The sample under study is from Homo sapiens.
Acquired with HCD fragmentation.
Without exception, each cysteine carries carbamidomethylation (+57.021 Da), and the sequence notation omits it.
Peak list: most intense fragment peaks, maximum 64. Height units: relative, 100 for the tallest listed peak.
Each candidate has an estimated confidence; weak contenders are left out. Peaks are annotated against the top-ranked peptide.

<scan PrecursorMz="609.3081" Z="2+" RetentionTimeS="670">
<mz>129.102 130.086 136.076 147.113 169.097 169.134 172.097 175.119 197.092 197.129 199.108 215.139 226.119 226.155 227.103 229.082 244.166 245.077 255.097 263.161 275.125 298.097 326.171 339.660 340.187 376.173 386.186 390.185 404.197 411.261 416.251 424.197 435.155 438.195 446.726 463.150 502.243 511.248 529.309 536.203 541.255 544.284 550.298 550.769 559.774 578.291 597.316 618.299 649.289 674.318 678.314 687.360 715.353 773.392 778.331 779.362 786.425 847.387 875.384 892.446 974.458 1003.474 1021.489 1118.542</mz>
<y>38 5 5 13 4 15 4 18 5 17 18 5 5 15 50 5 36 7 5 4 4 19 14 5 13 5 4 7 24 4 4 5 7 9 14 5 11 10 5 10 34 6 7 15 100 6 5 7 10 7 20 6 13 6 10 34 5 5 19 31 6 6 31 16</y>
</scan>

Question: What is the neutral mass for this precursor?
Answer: Using (m/z − 1.00728) × 2, the mass is 1216.602 Da.

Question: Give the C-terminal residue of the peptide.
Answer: Lysine (K)

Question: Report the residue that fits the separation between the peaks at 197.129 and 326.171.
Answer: Gap 129.042: glutamate (E), residue mass 129.043.

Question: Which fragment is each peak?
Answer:
147.113,y1
244.166,y2
404.197,y3
541.255,y4
678.314,y5
339.660,y5^2+
779.362,y6
390.185,y6^2+
892.446,y7
446.726,y7^2+
1021.489,y8
511.248,y8^2+
1118.542,y9
559.774,y9^2+
197.129,b2
326.171,b3
974.458,b8
129.102,y1-18
130.086,y1-17
226.155,y2-18
386.186,y3-18
1003.474,y8-18
502.243,y8-18^2+
550.769,y9-18^2+
169.134,a2
199.108,internal PE-28
215.139,internal IT
227.103,internal PE
275.125,internal HH
298.097,internal HC
340.187,internal PEI
376.173,internal THH
435.155,internal HHC
536.203,internal THHC
578.291,internal PEITH
715.353,internal PEITHH

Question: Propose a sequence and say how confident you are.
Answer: VPEITHHCPK, probability 99%